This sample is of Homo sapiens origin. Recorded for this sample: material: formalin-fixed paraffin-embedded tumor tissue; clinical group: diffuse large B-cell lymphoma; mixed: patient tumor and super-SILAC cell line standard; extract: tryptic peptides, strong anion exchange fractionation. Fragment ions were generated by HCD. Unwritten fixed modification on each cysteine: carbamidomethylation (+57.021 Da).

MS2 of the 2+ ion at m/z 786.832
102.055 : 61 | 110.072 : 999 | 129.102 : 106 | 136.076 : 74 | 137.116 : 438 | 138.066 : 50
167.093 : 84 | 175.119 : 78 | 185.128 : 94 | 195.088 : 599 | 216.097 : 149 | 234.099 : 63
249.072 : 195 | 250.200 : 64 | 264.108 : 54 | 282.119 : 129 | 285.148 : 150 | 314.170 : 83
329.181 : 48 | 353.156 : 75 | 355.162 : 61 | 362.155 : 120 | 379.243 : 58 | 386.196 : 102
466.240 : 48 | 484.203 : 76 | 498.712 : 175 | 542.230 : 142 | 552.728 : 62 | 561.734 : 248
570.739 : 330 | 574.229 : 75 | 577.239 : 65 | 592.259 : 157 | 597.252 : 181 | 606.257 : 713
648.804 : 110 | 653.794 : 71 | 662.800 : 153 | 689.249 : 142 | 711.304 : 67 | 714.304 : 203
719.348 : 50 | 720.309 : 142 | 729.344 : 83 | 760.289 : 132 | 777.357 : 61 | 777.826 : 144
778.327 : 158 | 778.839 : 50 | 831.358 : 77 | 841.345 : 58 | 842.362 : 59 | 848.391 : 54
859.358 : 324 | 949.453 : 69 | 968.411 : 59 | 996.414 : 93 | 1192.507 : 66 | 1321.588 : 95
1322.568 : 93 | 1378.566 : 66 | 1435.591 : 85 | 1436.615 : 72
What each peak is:
* 249.072 = y2
* 362.155 = y3
* 577.239 = y6
* 714.304 = y7
* 1378.566 = y13
* 1435.591 = y14
* 195.088 = b2
* 282.119 = b3
* 574.229 = b5
* 689.249 = b6
* 760.289 = b7
* 859.358 = b8
* 996.414 = b9
* 498.712 = b9 2+
* 542.230 = b10 2+
* 570.739 = b11 2+
* 606.257 = b12 2+
* 662.800 = b13 2+
* 720.309 = b14 2+
* 264.108 = b3-H2O
* 841.345 = b8-H2O
* 561.734 = b11-H2O 2+
* 597.252 = b12-H2O 2+
* 653.794 = b13-H2O 2+
* 711.304 = b14-H2O 2+
* 167.093 = a2
* 831.358 = a8
* 777.826 = p-H2O 2+
* 778.327 = p-NH3 2+
* 185.128 = internal-AL
* 216.097 = internal-SGA
* 329.181 = internal-SGAL
* 353.156 = internal-HSGA
* 102.055 = Imm-E
* 110.072 = Imm-H
* 136.076 = Imm-Y
Sequence: HGSYEDAVHSGALN[Deamidated]D
Certainty: 0.99
Theoretical neutral mass: 1571.6488 Da | Bonds covered: 13 of 14 | Protein match: T-complex protein 1 subunit alpha (TCP1, P17987) | Protein's organism: Homo sapiens | Precursor neutral mass: 1571.649 Da | Order taken from the database: Y4-E5